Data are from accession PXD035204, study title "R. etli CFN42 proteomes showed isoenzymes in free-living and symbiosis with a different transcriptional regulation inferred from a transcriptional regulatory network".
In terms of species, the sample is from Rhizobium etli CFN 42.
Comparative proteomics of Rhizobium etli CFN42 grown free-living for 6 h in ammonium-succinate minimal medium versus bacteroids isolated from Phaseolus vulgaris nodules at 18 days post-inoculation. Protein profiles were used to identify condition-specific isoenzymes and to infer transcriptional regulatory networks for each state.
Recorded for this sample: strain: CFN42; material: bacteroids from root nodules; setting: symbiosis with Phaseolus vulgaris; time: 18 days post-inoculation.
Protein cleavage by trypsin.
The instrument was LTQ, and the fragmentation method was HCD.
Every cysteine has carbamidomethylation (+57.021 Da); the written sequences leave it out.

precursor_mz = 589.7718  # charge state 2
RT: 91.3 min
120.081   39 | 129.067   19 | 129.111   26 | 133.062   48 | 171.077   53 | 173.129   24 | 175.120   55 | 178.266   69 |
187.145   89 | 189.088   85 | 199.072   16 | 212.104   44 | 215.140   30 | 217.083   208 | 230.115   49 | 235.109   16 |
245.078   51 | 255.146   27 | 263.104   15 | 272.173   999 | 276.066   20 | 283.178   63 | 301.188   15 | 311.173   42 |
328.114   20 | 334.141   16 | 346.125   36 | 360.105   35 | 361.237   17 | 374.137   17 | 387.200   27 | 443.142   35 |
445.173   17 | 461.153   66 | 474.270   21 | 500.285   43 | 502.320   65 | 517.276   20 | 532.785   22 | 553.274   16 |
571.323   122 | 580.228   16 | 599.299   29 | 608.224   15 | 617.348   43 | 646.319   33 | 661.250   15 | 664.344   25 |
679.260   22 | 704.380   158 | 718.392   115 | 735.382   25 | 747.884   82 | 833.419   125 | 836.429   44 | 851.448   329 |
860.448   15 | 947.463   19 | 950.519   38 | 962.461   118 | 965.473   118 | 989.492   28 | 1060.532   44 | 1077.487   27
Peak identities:
175.12 → y(1)
272.17 → y(2)
387.20 → y(3)
500.29 → y(4)
571.32 → y(5)
718.39 → y(6)
833.42 → y(7)
962.46 → y(8)
1077.49 → y(9)
217.08 → b(2)
346.13 → b(3)
461.15 → b(4)
608.22 → b(5)
679.26 → b(6)
255.15 → y(2)-NH3
199.07 → b(2)-H2O
328.11 → b(3)-H2O
443.14 → b(4)-H2O
661.25 → b(6)-H2O
189.09 → a(2)
580.23 → a(5)
235.11 → internal DF-CO
245.08 → internal DE
263.10 → internal DF
334.14 → internal DFA
360.11 → internal DED
120.08 → imm(F)
Interpretation: TDEDFALDPR
Conf.: 0.99
Alternative assignments: none in contention
Mods: none | Bond coverage: 9 of 9 | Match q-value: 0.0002 | Measured neutral mass: 1177.529 Da